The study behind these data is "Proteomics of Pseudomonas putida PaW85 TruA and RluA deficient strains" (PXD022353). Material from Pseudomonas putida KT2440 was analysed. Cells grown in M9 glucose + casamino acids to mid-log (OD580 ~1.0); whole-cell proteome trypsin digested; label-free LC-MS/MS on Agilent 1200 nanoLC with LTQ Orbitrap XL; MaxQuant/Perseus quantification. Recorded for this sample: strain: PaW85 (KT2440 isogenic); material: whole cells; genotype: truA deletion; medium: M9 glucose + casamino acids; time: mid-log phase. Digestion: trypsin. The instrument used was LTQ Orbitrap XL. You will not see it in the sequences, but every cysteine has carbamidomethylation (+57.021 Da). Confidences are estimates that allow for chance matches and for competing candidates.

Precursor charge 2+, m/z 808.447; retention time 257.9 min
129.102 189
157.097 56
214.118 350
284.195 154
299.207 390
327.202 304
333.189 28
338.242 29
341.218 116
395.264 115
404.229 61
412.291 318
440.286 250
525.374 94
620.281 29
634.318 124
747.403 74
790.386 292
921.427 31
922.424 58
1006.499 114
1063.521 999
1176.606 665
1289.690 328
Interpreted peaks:
y2 +WK: 333.189
y3 +A: 404.229
y5 +TE: 634.318
y6 +L: 747.403
y8 +CV: 1006.499
y9 +G: 1063.521
y10 +L: 1176.606
y11 +L: 1289.690
b2 +GV: 157.097
b3 +G: 214.118
b4 +L: 327.202
b5 +L: 440.286
a2: 129.102
a4: 299.207
a5: 412.291
int(GLL): 284.195
Ranked matches:
- GVGLLLGCVLTEAWK: 0.99
Mods: only the fixed ones | Elemental formula: C74H122N18O20S | Monoisotopic mass: 1614.8803 Da | Matched intensity: 85% | Bonds covered: 10 of 14 | Organism: Pseudomonas putida